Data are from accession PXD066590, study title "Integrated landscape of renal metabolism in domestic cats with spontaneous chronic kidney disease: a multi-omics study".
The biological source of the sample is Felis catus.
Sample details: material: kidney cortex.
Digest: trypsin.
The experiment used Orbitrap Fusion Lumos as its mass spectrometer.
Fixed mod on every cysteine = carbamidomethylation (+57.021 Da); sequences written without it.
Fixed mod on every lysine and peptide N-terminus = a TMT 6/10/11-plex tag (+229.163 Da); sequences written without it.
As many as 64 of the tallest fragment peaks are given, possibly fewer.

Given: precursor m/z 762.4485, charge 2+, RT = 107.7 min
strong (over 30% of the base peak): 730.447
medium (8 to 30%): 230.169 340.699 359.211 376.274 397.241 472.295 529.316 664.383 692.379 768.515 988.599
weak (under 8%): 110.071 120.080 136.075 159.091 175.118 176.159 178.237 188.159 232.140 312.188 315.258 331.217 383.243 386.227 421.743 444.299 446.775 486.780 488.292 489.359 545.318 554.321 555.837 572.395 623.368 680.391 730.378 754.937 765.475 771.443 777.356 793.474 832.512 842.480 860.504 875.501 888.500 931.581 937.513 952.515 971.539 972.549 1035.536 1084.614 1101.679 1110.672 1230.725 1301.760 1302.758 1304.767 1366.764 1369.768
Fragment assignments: 136.075 immonium Y, 230.169 whole tag, 331.217 a1, 359.211 b1, 376.274 y1, 444.299 a2, 472.295 b2, 489.359 y2, 529.316 b3, 572.395 y3-CH4SO, 664.383 a4, 692.379 b4, 730.447 prec-CH4SO^2, 768.515 y5-CH4SO, 832.512 y5, 860.504 a6, 888.500 b6, 931.581 y6-CH4SO, 971.539 b7-CH4SO, 988.599 y7-CH4SO, 1035.536 b7, 1084.614 b8-CH4SO, 1101.679 y8-CH4SO
Interpretation: EIGYPVM(+15.99)IK 0.99
Mods: oxidation on M7; Calculated monoisotopic mass: 1522.8835 Da; Precursor mass error: -0.7 ppm; Intensity explained: 66%; Cleavages seen: 7 of 8; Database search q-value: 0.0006; Protein: Propionyl-CoA carboxylase alpha chain, mitochondrial (PCCA, A0ABI7WMW2); Location: 240-248; Residues the ladder does not order: P5-V6